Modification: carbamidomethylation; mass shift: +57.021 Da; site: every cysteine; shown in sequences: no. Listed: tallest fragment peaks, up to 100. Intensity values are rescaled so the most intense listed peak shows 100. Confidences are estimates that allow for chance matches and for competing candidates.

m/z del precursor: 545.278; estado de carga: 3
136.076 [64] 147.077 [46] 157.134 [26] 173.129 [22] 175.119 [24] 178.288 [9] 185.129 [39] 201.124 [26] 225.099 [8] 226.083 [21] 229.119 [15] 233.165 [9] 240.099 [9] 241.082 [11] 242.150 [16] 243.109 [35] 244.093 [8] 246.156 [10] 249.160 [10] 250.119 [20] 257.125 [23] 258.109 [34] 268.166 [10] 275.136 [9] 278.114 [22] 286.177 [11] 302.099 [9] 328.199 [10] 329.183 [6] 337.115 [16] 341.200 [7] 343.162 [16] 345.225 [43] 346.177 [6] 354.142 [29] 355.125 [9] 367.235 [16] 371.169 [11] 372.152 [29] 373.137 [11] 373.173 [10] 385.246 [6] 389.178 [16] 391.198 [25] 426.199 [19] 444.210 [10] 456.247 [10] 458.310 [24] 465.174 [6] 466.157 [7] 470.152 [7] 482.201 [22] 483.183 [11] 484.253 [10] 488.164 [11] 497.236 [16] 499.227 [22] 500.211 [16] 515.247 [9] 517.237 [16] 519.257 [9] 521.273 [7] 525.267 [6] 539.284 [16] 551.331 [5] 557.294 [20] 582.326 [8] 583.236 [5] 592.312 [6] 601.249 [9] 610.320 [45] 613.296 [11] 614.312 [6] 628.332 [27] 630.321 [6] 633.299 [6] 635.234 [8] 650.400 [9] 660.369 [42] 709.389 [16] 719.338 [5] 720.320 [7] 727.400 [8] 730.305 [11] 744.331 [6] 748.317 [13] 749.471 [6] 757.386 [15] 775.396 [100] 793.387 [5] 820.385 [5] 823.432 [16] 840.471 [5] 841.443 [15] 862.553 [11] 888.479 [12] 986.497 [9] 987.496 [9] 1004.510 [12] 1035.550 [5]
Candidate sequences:
1. IATVGDAVNYIQNQQ (confident)
Explained intensity: 43% | Observed mass: 1632.812 Da | Order not fixed by the main ion series: I1-A2, G5-D6
Assignments: immonium Y = 136.08 | y1 = 147.08 | b7-H2O = 610.32 | b2 = 185.13 | y2-NH3 = 258.11 | y3-NH3 = 372.15 | b7 = 628.33 | a2 = 157.13 | int(NYI) = 391.20 | y2-H2O = 257.13 | y4-H2O = 499.23 | b6 = 557.29 | y4-NH3 = 500.21 | y3 = 389.18 | b8-H2O = 709.39 | b4-H2O = 367.24 | b9-H2O = 823.43 | int(VGDA) = 343.16 | y4 = 517.24 | b9 = 841.44 | b10 = 1004.51 | y5-NH3 = 613.30 | b3 = 286.18 | y3-H2O = 371.17 | int(IQNQ) = 484.25 | int(TVGD) = 373.17 | b3-H2O = 268.17 | int(NYIQ) = 519.26 | b10-H2O iso1 = 987.50 | b10-H2O = 986.50 | y2 = 275.14 | b8 = 727.40 | int(GDA) = 244.09 | int(ATVG) = 329.18 | b4 = 385.25 | y5 = 630.32 | y6 = 793.39

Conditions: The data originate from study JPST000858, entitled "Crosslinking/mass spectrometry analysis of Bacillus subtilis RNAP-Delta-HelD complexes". Experimental condition: organism: Bacillus subtilis; material: purified RNA polymerase complex; genotype: RNAP from helD and rpoE (delta) deletion strain; treatment: none (RNAP alone); extract: unfractionated digest (10%). Proteins were subjected to digestion with trypsin. Measurements were performed with Orbitrap Fusion Lumos as the instrument.